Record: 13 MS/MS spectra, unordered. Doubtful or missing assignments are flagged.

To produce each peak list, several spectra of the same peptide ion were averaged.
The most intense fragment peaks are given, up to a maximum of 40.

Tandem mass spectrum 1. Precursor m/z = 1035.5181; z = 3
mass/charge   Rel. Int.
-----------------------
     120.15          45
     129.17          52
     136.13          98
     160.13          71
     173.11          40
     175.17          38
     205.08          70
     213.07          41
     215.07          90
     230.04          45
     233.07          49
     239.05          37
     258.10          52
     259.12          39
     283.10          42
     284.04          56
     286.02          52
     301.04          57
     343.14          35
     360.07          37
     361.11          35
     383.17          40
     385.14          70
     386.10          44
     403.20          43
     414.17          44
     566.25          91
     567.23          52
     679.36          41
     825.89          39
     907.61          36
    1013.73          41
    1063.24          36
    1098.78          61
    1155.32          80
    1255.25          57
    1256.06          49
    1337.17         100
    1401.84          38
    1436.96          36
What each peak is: 1337.17 y23++; 136.13 imm. Y; 566.25 y4; 215.07 b2-H2O; 385.14 y3-H2O; 205.08 a2; 129.17 y1-H2O; 233.07 b2; 120.15 imm. F; 414.17 b5-H2O; 403.20 y3; 1013.73 y17++; 679.36 y5; 1436.96 y26++; 343.14 b4-H2O
Peptide call: MTAGAYSLLAVVLYHTGDFN(deam)QATIYQQK (toss-up, 50%); alternatively MTAGAYSLLAVVLYHTGDFNQ(deam)ATIYQQK (long shot, 35%)

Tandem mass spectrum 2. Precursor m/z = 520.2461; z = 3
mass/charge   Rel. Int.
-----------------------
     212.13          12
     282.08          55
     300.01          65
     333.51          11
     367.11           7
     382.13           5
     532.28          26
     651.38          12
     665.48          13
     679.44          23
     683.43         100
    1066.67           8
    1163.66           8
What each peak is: 683.43 y6; 532.28 b5-H3PO4; 679.44 b6-H3PO4; 665.48 y12-H3PO4++ or y6-H2O; 333.51 y6-H2O++; 1163.66 y10; 1066.67 y9; 367.11 y3-H2O
Peptide call: MS(ph)PPHFVPNSLPR (very likely, 90%)
Formula: C67H104N19O20PS

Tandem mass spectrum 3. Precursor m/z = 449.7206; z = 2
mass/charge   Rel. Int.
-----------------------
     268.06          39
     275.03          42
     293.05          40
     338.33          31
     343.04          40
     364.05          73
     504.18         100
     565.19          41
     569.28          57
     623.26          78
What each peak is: 623.26 y5
Peptide call: M(ox)GAEYLAK (toss-up, 60%)

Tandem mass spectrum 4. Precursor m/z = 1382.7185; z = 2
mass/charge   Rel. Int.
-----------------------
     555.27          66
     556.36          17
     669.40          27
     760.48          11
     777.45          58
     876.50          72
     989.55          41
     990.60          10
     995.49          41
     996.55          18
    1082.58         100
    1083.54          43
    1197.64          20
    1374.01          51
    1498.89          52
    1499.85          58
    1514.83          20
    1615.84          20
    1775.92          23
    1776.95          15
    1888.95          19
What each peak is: 1082.58 y10; 876.50 b8; 555.27 y5; 777.45 b7; 1374.01 precursor-H2O++; 1083.54 y10 M+1; 989.55 b9; 995.49 y9; 669.40 y6; 1775.92 y16; 1514.83 y14; 1197.64 y11; 1615.84 y15; 1888.95 y17; 996.55 y9 M+1; 556.36 y5 M+1; 1776.95 y16 M+1; 760.48 b7-NH3; 990.60 b9 M+1
Peptide call: LLATLQHVLC(cam)TSTEDSPQTNPIIGR (very likely, 90%)
Formula: C118H198N34O40S

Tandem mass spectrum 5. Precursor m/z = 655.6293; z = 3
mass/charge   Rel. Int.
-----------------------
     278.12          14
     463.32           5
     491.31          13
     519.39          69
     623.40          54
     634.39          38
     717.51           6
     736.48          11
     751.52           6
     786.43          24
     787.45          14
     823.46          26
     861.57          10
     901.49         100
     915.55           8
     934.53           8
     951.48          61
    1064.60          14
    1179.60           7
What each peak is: 901.49 b8; 519.39 y4; 951.48 y8; 623.40 b6; 634.39 y5; 786.43 b7; 787.45 b7 M+1; 1064.60 y9; 491.31 b5-H2O; 934.53 y8-NH3; 1179.60 y10; 717.51 y6-H2O
Peptide call: NHGSLNYDIESTDGTWR (very likely, 90%)
Formula: C83H121N25O31

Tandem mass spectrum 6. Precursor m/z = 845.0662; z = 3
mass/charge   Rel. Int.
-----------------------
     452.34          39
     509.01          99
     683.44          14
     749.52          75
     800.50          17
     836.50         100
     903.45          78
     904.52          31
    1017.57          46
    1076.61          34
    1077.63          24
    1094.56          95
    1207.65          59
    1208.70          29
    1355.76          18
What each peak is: 836.50 y8; 509.01 b8++; 1094.56 y10; 903.45 b7; 749.52 y7; 1207.65 y11; 452.34 b7++; 904.52 b7 M+1; 1208.70 y11 M+1
Peptide call: LHHQEEEIYFLEESTETVSGR (very likely, 90%)
Formula: C110H165N29O40

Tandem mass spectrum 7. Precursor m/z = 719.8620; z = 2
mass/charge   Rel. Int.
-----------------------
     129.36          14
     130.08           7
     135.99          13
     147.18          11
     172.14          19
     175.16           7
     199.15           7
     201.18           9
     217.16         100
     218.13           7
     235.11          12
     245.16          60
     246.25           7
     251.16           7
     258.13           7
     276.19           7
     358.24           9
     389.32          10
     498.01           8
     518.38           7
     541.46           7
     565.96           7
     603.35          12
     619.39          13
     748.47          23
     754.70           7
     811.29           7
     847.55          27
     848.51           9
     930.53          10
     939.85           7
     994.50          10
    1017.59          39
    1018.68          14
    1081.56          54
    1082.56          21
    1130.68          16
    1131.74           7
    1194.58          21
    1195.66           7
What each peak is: 217.16 a2; 245.16 b2; 1081.56 y9; 847.55 y7; 748.47 y6; 1194.58 y10; 1082.56 y9 M+1; 619.39 y5; 147.18 y1; 994.50 y8; 389.32 y3; 358.24 b3; 848.51 y7 M+1; 498.01 y8++; 1195.66 y10 M+1; 541.46 y9++; 258.13 y2-H2O; 130.08 y1-NH3; 276.19 y2; 518.38 y4
Peptide call: MLISM(ox)VETELEK (near certain, 99%)
Formula: C61H107N13O22S2

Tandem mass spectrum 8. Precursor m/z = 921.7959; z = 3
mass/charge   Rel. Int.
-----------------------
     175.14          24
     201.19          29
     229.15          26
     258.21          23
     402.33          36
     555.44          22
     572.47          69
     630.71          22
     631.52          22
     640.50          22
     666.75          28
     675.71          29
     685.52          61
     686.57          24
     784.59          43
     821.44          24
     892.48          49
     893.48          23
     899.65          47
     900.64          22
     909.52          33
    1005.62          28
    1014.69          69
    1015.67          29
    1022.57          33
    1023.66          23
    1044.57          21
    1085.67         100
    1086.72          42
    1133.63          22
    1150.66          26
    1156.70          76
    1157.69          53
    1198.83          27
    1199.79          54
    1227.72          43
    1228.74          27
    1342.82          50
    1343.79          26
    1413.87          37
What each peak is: 1085.67 y11; 1156.70 y12; 1014.69 y10; 572.47 y6; 685.52 y7; 1157.69 y12 M+1; 1342.82 y14; 892.48 b9-NH3; 899.65 y9; 1227.72 y13; 784.59 y8; 1086.72 y11 M+1; 1413.87 y15; 402.33 y4; 1022.57 b10; 909.52 b9; 675.71 b13++; 1015.67 y10 M+1; 1005.62 b10-NH3; 1228.74 y13 M+1; 1343.79 y14 M+1; 1150.66 b11; 821.44 b8-NH3; 686.57 y7 M+1; 175.14 y1; 893.48 b9-NH3 M+1; 1023.66 b10 M+1; 258.21 y5++; 1133.63 b11-NH3; 640.50 b12++; 900.64 y9 M+1; 555.44 y6-NH3; 631.52 b12-H2O++
Peptide call: QVMVHDAGALQQ(deam)AADAAADDVLGLGGLR (toss-up, 45%); alternatively Q(deam)VMVHDAGALQQAADAAADDVLGLGGLR (toss-up, 40%); alternatively QVMVHDAGALQ(deam)QAADAAADDVLGLGGLR (long shot, 15%)

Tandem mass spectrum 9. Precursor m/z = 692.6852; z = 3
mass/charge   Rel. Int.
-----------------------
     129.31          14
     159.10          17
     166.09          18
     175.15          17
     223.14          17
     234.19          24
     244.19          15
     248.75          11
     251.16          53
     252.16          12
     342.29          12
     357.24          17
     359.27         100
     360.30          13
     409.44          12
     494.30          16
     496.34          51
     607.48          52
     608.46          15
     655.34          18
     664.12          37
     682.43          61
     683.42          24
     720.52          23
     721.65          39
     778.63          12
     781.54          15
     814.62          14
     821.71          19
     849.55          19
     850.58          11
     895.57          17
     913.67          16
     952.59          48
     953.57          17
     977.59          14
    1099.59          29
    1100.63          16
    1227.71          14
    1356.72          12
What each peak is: 359.27 y3; 682.43 y5; 251.16 b2; 607.48 b5; 496.34 y4; 952.59 y8; 1099.59 y9; 683.42 y5 M+1; 720.52 b6; 849.55 b7; 655.34 y16+++; 175.15 y1; 223.14 a2; 159.10 imm. W; 953.57 y8 M+1; 895.57 y7; 494.30 b4; 913.67 y15++; 1100.63 y9 M+1; 781.54 y6; 244.19 y2-H2O; 608.46 b5 M+1; 977.59 b8; 1227.71 y10; 360.30 y3 M+1; 1356.72 y11; 248.75 y4++; 850.58 b7 M+1
Peptide call: LHNELLEQFGNVWHPSR (near certain, 99%)
Formula: C94H138N28O26

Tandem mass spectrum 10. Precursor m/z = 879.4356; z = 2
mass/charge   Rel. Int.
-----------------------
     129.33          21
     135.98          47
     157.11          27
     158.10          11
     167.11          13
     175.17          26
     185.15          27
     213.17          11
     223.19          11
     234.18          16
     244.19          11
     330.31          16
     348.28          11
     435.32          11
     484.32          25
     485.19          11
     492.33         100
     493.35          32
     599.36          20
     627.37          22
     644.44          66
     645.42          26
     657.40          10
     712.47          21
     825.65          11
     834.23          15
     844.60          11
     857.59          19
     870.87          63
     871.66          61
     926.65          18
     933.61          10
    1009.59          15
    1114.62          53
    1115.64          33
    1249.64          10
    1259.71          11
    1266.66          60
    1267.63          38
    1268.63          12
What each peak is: 492.33 y4; 644.44 b5; 870.87 precursor-H2O++; 1266.66 b11; 1114.62 y10; 135.98 imm. Y; 1267.63 b11 M+1; 1115.64 y10 M+1; 493.35 y4 M+1; 157.11 y1-H2O; 645.42 b5 M+1; 175.17 y1; 627.37 b5-NH3; 712.47 y13-H2O++; 844.60 b7; 1249.64 b11-NH3
Peptide call: RC(cam)LVDTVYGSDLGFR (very likely, 90%)
Formula: C76H120N22O24S

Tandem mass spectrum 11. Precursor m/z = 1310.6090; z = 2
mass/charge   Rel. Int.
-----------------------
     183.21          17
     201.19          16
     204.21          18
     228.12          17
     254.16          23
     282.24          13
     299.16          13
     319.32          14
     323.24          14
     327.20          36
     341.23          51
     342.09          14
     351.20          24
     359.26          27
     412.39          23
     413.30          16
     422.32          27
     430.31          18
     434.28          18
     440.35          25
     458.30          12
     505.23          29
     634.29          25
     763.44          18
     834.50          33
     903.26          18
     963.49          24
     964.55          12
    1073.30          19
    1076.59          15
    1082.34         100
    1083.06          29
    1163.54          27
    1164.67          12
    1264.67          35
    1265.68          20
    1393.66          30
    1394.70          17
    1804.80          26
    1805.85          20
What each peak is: 1082.34 y21++; 341.23 b4-H2O; 1264.67 y12; 834.50 y8; 1393.66 y13; 505.23 y5; 359.26 b4; 1163.54 y11; 1804.80 y17; 440.35 b5-H2O; 634.29 y6; 963.49 y9; 254.16 b3-H2O; 1805.85 y17 M+1; 1265.68 y12 M+1; 430.31 a5; 903.26 y17++; 434.28 y4; 204.21 y2; 763.44 y7; 183.21 b2-H2O; 1394.70 y13 M+1; 201.19 b2; 1076.59 y10; 319.32 y3; 964.55 y9 M+1; 458.30 b5; 1164.67 y11 M+1
Peptide call: LSASVPSSSPNSLETSLEAEEADDGK (near certain, 99%)
Formula: C107H174N28O48

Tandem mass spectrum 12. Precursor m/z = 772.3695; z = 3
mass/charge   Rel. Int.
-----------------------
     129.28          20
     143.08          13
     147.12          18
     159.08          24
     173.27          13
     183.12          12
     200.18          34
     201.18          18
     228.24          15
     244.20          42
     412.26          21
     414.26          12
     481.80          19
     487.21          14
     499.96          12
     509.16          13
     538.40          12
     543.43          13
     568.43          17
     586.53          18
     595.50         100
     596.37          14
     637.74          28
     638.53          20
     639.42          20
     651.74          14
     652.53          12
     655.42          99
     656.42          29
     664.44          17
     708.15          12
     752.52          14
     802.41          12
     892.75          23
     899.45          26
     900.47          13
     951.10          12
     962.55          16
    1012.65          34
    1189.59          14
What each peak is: 595.50 b10++; 244.20 y2; 200.18 a2; 656.42 y6; 159.08 imm. W; 639.42 y6-NH3; 586.53 b10-H2O++ or b15+++; 147.12 y1; 664.44 b5; 228.24 b2; 651.74 b11++; 1189.59 b10; 900.47 y8; 414.26 b3
Peptide call: NLWHLSHEGDILEDPAN(deam)EPK (very likely, 85%); alternatively N(deam)LWHLSHEGDILEDPANEPK (long shot, 10%)
Formula: C102H151N27O35

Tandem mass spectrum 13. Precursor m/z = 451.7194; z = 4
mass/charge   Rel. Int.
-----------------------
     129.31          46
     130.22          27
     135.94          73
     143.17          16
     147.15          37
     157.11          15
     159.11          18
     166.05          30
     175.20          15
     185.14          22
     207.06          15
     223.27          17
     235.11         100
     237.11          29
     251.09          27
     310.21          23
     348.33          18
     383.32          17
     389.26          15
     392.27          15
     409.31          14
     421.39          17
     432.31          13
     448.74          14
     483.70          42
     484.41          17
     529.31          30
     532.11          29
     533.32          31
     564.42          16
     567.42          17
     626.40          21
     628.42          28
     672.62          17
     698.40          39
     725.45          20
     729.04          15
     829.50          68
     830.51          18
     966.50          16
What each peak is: 829.50 y6 or b13++; 483.70 y7++; 698.40 y5; 147.15 y1; 533.32 y8++; 532.11 y12+++; 310.21 y2; 348.33 b3; 672.62 y10++; 567.42 y4; 966.50 y7; 564.42 y13+++; 729.04 y11++; 448.74 y10+++
Peptide call: LPHLYDVHMMEQYK (near certain, 99%)
Formula: C82H122N20O22S2

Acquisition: Sample organism: Zea mays. For these spectra the fragmentation method was HCD. Fragment tolerance: 0.5 m/z.